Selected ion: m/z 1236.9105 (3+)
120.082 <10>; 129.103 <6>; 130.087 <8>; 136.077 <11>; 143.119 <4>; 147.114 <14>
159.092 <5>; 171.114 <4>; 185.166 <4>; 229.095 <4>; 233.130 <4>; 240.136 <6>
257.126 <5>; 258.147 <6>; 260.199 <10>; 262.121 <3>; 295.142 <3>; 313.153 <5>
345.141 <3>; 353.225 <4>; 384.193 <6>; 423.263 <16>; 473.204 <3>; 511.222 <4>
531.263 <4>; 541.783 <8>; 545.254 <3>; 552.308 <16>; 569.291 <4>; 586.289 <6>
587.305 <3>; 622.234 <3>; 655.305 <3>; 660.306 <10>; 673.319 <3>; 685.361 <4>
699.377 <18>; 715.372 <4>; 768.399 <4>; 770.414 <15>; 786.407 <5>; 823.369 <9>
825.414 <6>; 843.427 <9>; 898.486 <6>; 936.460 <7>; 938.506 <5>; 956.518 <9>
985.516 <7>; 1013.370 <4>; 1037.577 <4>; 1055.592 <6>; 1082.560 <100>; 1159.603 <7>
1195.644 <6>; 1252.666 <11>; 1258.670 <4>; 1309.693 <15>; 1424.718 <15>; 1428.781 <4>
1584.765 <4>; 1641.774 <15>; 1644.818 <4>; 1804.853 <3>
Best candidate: GISLSEQQLVDC[Carbamidomethyl]AGAFNNYGC[Carbamidomethyl]N[Deamidated]GGLPSQAFEYIK, probability 99%
Modified residues: carbamidomethylation on C12, carbamidomethylation on C21 and deamidation on N22 | Chemical formula: C161H242N42O55S2 | Precursor error: +6.1 ppm | Explained intensity: 80% | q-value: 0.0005 | Order taken from the database: G1-I2, L4-E6, D11-Y19, G20-C21, S27-Q28
Ions assigned:
120.082,F immonium
129.103,y1-18
130.087,y1-17
136.077,Y immonium
143.119,a2
147.114,y1
171.114,b2
229.095,int NN
240.136,b3-18
257.126,int QQ
258.147,b3
260.199,y2
262.121,int FN
295.142,int PSQ-18
313.153,int PSQ
345.141,int SEQ
353.225,b4-18
384.193,int PSQA
423.263,y3
473.204,int SEQQ
511.222,int AFEY
531.263,int PSQAF
541.783,y9(2+)
552.308,y4
587.305,b6
660.306,int PSQAFE
699.377,y5
715.372,b7
770.414,y6
825.414,b8-18
843.427,b8
938.506,b9-18
956.518,b9
985.516,y8
1037.577,b10-18
1055.592,b10
1082.560,y9
1195.644,y10
1252.666,y11
1309.693,y12
1424.718,y13
1641.774,y15

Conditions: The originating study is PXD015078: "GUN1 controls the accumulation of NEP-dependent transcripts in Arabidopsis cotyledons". organism=Arabidopsis thaliana. Conditions of this sample: strain: Col-0; genotype: wild type; material: seedlings (cotyledons); treatment: lincomycin; time: 6 days after sowing; extract: soluble protein fraction. Protease for the digest: trypsin. The experiment used Q Exactive as its mass spectrometer.